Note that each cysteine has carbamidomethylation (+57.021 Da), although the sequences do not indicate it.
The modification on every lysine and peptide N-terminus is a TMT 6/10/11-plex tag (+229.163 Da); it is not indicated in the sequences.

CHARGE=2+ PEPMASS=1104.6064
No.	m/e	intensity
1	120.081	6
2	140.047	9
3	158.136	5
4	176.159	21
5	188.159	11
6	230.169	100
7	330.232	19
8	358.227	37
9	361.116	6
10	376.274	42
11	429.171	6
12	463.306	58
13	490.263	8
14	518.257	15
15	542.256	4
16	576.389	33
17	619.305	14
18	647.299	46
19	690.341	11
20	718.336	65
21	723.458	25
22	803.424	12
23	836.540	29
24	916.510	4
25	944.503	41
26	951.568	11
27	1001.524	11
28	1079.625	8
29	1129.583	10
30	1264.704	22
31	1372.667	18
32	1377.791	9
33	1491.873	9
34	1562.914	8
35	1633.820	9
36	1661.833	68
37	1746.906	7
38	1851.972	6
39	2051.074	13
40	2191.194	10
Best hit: QCEALLGQQDLFLSK [99%]
Formula: C92[13C]8H164N22[15N]2O29S
Calculated monoisotopic mass: 2207.2026 Da
Source protein: Spectrin beta chain (NEMVEDRAFT_v1g165235, A7S1C0)
Residues: 1160-1174
Taxon: Nematostella vectensis
Observed mass: 2207.198 Da
Order not shown by the fragments: none
Labelled peaks:
mz,ion
376.274,y1
463.306,y2
576.389,y3
723.458,y4
836.540,y5
951.568,y6
1079.625,y7
1264.704,y9
1377.791,y10
358.227,b1
518.257,b2
647.299,b3
718.336,b4
944.503,b6
1001.524,b7
1129.583,b8
1372.667,b10
330.232,a1
490.263,a2
619.305,a3
690.341,a4
916.510,a6
361.116,internal CEA
429.171,internal GQQD
120.081,Imm-F
230.169,intact tag

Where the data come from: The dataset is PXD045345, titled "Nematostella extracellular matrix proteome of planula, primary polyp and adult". Species of origin: Nematostella vectensis. Sample conditions: material: decellularized mesoglea (extracellular matrix). Proteins were cut into peptides with trypsin. For these measurements the instrument was Q Exactive.